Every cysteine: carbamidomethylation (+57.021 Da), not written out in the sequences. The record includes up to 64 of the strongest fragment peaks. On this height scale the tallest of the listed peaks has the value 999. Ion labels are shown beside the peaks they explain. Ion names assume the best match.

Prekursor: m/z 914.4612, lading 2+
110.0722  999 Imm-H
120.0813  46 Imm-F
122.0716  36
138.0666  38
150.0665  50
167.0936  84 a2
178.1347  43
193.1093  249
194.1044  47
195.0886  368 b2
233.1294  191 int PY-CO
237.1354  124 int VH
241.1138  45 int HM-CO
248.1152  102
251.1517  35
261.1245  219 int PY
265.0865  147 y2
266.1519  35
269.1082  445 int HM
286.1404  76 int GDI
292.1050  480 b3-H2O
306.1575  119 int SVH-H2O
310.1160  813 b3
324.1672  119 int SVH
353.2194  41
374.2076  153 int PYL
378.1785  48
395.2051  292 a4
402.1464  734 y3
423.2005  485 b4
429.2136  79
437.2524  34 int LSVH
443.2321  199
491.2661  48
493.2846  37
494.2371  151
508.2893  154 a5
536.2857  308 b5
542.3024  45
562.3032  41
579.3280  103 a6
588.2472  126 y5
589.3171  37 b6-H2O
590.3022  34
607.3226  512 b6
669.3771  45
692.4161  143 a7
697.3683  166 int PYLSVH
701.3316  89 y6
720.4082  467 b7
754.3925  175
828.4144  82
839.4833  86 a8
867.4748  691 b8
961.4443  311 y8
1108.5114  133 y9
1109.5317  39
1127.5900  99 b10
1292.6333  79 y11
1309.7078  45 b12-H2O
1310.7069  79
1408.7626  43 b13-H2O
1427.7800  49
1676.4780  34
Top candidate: HGDILALFPYLSVHMD
Match probability: 0.99
Mods: none
Formula: C85H126N20O23S
Calculated mass: 1826.9025 Da
Error: +2.9 ppm
Cleavages seen: 11 of 15
Source protein: 7-alpha-hydroxycholest-4-en-3-one 12-alpha-hydroxylase (CYP8B1, Q9UNU6)
Protein's organism: Homo sapiens

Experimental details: Sample from Homo sapiens. The experiment used HCD for fragmentation.